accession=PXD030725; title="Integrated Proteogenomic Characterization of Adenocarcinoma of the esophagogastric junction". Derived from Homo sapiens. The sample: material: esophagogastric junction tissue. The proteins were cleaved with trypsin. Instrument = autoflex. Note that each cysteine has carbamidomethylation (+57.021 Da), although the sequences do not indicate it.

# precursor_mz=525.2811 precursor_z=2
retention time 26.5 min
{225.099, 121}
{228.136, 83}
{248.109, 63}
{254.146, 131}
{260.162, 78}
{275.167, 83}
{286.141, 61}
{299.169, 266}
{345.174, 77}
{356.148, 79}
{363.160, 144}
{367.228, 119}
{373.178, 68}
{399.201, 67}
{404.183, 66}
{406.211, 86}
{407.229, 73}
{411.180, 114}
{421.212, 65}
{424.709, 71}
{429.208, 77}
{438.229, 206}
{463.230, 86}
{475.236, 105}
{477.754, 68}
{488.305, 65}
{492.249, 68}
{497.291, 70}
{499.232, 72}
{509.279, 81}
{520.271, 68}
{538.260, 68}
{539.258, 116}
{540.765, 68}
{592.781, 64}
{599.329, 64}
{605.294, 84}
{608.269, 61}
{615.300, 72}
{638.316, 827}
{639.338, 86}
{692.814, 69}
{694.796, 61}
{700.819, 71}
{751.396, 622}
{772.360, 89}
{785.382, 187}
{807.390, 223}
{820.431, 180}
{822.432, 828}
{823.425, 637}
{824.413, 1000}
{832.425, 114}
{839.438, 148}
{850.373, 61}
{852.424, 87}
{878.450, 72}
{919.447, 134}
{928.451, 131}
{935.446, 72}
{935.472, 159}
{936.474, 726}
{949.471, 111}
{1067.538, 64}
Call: INALEAYQK 99%
Mods: none | Error: -7.3 ppm | Cleavages seen: 7 of 8 | Protein: Cytosolic non-specific dipeptidase (CNDP2, Q96KP4) | Location: 141-149 | Precursor neutral mass: 1048.548 Da | Termini: one end was not made by the enzyme | Order not fixed by the main ion series: Q8-K9
Assignments:
{225.099, 121} [unknown]
{228.136, 83} [b2]
{248.109, 63} [unknown]
{254.146, 131} [unknown]
{260.162, 78} [unknown]
{275.167, 83} [y2]
{286.141, 61} [unknown]
{299.169, 266} [b3]
{345.174, 77} [unknown]
{356.148, 79} [unknown]
{363.160, 144} [unknown]
{367.228, 119} [unknown]
{373.178, 68} [unknown]
{399.201, 67} [unknown]
{404.183, 66} [unknown]
{406.211, 86} [unknown]
{407.229, 73} [unknown]
{411.180, 114} [unknown]
{421.212, 65} [y3-NH3]
{424.709, 71} [unknown]
{429.208, 77} [unknown]
{438.229, 206} [y3]
{463.230, 86} [unknown]
{475.236, 105} [unknown]
{477.754, 68} [unknown]
{488.305, 65} [unknown]
{492.249, 68} [y4-NH3]
{497.291, 70} [unknown]
{499.232, 72} [unknown]
{509.279, 81} [y4]
{520.271, 68} [unknown]
{538.260, 68} [unknown]
{539.258, 116} [unknown]
{540.765, 68} [unknown]
{592.781, 64} [unknown]
{599.329, 64} [unknown]
{605.294, 84} [unknown]
{608.269, 61} [unknown]
{615.300, 72} [unknown]
{638.316, 827} [y5]
{639.338, 86} [unknown]
{692.814, 69} [unknown]
{694.796, 61} [unknown]
{700.819, 71} [unknown]
{751.396, 622} [y6]
{772.360, 89} [unknown]
{785.382, 187} [unknown]
{807.390, 223} [unknown]
{820.431, 180} [unknown]
{822.432, 828} [y7]
{823.425, 637} [unknown]
{824.413, 1000} [unknown]
{832.425, 114} [unknown]
{839.438, 148} [unknown]
{850.373, 61} [unknown]
{852.424, 87} [unknown]
{878.450, 72} [unknown]
{919.447, 134} [y8-NH3]
{928.451, 131} [unknown]
{935.446, 72} [unknown]
{935.472, 159} [unknown]
{936.474, 726} [y8]
{949.471, 111} [unknown]
{1067.538, 64} [unknown]